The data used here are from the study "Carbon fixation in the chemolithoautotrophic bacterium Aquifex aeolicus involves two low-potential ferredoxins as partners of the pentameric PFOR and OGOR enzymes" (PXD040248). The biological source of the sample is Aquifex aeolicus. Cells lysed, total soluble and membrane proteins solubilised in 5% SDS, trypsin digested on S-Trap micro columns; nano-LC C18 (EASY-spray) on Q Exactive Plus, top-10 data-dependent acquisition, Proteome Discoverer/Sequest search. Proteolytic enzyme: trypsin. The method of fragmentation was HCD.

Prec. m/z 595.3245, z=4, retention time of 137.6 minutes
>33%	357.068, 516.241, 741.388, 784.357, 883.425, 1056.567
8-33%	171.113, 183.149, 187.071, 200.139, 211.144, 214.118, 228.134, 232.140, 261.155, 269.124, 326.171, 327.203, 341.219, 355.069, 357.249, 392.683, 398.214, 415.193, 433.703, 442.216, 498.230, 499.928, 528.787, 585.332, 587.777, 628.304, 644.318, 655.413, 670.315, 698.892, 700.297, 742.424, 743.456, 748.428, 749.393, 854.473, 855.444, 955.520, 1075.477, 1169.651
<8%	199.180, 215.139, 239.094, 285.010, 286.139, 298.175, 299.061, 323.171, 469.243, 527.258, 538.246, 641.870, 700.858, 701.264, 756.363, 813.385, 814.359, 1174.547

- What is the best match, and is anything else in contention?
  REETPGNVVNLLTTILTEHGGK 99%

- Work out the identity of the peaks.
  m/z 261.155: y3 +GGK
m/z 398.214: y4 +H
m/z 527.258: y5 +E
m/z 628.304: y6 +T
m/z 741.388: y7 +L
m/z 854.473: y8 +I
m/z 955.520: y9 +T
m/z 1056.567: y10 +T
m/z 528.787: y10^2
m/z 1169.651: y11 +L
m/z 585.332: y11^2
m/z 641.870: y12^2 +L
m/z 698.892: y13^2 +N
m/z 748.428: y14^2 +V
m/z 415.193: b3 +REE
m/z 516.241: b4 +T
m/z 670.315: b6 +PG
m/z 784.357: b7 +N
m/z 392.683: b7^2
m/z 883.425: b8 +V
m/z 442.216: b8^2
m/z 269.124: b2-NH3
m/z 498.230: b4-H2O
m/z 433.703: b8-NH3^2
m/z 756.363: a7
m/z 200.139: int(NL-CO)
m/z 214.118: int(NV)
m/z 215.139: int(LT)
m/z 228.134: int(NL)
m/z 327.203: int(VNL)
m/z 341.219: int(NLL)

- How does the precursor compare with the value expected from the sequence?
  A theoretical m/z of 595.3223 puts the error at +3.7 ppm.

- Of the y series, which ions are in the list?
  y3, y4, y5, y6, y7, y8, y9, y10, y11, y12, y13 and y14.

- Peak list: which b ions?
  b3, b4, b6, b7 and b8.